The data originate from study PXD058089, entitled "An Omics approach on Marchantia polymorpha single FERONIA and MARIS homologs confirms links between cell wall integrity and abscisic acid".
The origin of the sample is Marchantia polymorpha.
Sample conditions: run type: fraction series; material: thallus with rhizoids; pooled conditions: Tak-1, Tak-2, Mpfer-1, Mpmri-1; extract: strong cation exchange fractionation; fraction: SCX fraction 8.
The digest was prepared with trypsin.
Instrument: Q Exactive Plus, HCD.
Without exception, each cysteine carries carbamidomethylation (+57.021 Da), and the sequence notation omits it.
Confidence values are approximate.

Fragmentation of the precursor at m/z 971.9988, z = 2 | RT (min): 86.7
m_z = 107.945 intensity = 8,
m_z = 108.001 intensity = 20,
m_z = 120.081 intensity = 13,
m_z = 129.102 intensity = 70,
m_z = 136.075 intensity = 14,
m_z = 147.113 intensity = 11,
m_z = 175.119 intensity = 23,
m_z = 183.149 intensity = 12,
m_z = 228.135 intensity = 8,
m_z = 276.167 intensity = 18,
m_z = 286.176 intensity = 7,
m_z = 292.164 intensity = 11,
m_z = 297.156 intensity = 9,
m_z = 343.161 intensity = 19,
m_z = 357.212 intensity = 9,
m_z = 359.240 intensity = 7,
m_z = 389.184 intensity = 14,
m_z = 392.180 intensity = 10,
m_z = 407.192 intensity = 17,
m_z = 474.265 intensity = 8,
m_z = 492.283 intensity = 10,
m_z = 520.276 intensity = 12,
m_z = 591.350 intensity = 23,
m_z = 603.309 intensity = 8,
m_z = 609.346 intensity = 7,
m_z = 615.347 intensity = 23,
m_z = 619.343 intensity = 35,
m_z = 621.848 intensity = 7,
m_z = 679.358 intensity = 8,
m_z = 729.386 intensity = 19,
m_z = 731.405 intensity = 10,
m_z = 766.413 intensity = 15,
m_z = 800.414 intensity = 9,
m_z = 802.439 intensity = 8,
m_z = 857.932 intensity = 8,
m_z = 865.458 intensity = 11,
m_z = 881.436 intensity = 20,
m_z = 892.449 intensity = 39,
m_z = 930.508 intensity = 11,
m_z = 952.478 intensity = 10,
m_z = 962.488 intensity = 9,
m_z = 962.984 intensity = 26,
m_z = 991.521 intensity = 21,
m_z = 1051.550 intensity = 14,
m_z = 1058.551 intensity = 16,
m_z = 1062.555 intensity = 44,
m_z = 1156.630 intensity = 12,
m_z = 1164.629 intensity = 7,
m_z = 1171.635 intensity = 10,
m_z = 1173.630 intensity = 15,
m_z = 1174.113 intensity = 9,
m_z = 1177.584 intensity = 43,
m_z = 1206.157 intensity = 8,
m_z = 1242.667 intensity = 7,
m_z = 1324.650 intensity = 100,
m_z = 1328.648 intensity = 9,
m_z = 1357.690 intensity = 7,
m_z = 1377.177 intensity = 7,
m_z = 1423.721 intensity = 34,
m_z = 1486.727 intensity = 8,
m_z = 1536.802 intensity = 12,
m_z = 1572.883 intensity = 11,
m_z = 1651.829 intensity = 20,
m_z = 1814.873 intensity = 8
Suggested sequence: KYDLVFDAVYNPLETR, 99%
Molecular formula: C90H135N21O27
Precursor error: -0.3 ppm
Backbone bonds with an ion: 12 of 15
Labelled peaks:
120.081 imm(F)
136.075 imm(Y)
175.119 y1
276.167 y2
292.164 b2
389.184 b3-H2O
392.180 int(YDL)
407.192 b3
492.283 a4
520.276 b4
591.350 a5
615.347 y5
619.343 b5
729.386 y6
766.413 b6
881.436 b7
892.449 y7
952.478 b8
962.984 precursor-H2O²⁺
991.521 y8
1051.550 b9
1062.555 y9
1177.584 y10
1324.650 y11
1328.648 b11
1423.721 y12
1536.802 y13
1651.829 y14